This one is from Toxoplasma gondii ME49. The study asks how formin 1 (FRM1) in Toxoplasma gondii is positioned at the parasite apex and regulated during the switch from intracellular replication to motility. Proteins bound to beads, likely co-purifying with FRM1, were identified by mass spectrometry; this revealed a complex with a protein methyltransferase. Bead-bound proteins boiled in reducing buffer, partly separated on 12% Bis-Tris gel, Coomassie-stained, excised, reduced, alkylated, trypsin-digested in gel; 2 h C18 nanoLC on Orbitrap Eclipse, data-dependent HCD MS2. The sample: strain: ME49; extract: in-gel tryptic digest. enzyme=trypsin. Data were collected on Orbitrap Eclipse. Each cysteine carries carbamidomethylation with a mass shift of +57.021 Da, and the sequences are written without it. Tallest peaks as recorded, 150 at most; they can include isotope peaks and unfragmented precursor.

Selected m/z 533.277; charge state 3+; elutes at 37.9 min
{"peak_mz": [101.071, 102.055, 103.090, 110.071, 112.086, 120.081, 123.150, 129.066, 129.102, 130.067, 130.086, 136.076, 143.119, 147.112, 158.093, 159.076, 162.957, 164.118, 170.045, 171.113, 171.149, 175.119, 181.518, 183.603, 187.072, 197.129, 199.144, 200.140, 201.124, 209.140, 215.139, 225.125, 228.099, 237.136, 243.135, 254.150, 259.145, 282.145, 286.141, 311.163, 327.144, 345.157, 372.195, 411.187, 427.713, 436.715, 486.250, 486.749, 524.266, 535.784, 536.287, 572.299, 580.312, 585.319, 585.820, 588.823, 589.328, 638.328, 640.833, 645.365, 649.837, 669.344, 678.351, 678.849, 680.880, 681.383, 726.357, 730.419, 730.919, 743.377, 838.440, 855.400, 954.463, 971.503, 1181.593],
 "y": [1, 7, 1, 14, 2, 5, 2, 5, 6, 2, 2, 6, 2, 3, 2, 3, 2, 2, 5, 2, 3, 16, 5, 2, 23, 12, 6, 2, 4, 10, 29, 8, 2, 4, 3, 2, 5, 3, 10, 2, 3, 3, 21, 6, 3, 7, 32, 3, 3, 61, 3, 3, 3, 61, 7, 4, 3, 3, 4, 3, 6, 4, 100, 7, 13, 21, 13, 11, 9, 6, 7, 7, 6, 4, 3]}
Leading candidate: EIGEVVVEPERGER
How sure: very strong, 99%
Modifications: none
Elemental formula: C67H112N20O25
Calculated monoisotopic mass: 1596.8107 Da
Cleavages seen: 9 of 13
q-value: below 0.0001
Ion assignments: 102.055 -> a1 | 112.086 -> R-NH3 immonium | 143.119 -> int. IG-CO | 158.093 -> y1-NH3 | 159.076 -> int. GE-CO | 171.113 -> int. IG | 171.149 -> int. VV-CO | 175.119 -> y1 | 187.072 -> int. GE | 199.144 -> int. VV | 215.139 -> a2 | 225.125 -> b2-H2O | 243.135 -> b2 | 259.145 -> y4++ | 282.145 -> b3-H2O | 286.141 -> int. GEV | 372.195 -> y6++ | 411.187 -> b4-H2O | 427.713 -> y7-H2O++ | 436.715 -> y7++ | 486.250 -> y8++ | 486.749 -> y8++ isotope | 535.784 -> y9++ | 536.287 -> y9++ isotope | 585.319 -> y10++ | 585.820 -> y10++ isotope | 640.833 -> y11-H2O++ | 649.837 -> y11++ | 669.344 -> y12-H2O++ | 678.351 -> y12++ | 678.849 -> y12++ isotope | 726.357 -> y6-NH3 | 743.377 -> y6 | 855.400 -> y7-NH3 | 954.463 -> y8-NH3